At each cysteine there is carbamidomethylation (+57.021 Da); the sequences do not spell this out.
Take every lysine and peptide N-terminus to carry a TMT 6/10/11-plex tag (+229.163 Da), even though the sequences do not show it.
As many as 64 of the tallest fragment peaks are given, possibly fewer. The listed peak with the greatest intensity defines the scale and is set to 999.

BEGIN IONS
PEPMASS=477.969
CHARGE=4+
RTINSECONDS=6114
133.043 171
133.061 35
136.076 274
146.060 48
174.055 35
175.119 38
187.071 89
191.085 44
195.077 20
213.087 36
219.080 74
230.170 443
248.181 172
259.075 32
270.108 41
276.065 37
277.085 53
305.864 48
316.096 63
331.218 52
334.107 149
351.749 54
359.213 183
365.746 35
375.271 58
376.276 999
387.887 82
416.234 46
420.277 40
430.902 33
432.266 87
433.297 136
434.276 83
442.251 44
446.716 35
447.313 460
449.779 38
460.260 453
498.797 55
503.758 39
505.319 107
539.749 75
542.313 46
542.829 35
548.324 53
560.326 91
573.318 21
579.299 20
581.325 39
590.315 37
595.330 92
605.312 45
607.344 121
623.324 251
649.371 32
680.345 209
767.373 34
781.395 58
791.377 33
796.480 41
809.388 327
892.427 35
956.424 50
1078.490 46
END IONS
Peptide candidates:
1) ETYGEM(+15.99)ADCCAK | near certain
Modifications: oxidation on M6
Formula: C72[13C]8H127N17[15N]2O28S3
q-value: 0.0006
Protein: Albumin (ALB, P02768)
Position in protein: 106-117
Labelled peaks: 376.276 is y1, 447.313 is y2, 607.344 is y3, 767.373 is y4, 359.213 is b1, 460.260 is b2, 623.324 is b3, 680.345 is b4, 809.388 is b5, 956.424 is b6, 590.315 is y3-NH3, 442.251 is b2-H2O, 605.312 is b3-H2O, 791.377 is b5-H2O, 892.427 is b6-CH4SO, 1078.490 is b8-CH4SO, 331.218 is a1, 432.266 is a2, 595.330 is a3, 781.395 is a5, 187.071 is internal-GE, 191.085 is internal-M(+15.99)A-CO, 219.080 is internal-M(+15.99)A, 259.075 is internal-EM(+15.99)-H2O, 276.065 is internal-DC, 277.085 is internal-EM(+15.99), 316.096 is internal-GEM(+15.99)-H2O, 334.107 is internal-GEM(+15.99), 133.043 is immonium C(cam), 136.076 is immonium Y, 230.170 is whole tag

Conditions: Sample source (organism): Homo sapiens. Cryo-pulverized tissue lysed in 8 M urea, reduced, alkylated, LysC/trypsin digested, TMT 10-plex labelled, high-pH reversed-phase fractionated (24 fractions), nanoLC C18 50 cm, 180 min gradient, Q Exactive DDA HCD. Experimental condition: material: lung tissue; clinical group: never-smoker lung adenocarcinoma without EGFR or ALK alteration; extract: tryptic peptides, high-pH reversed-phase fraction, global proteome; fraction: 15. Peptides were generated by digestion with trypsin. Acquisition: HCD on Q Exactive.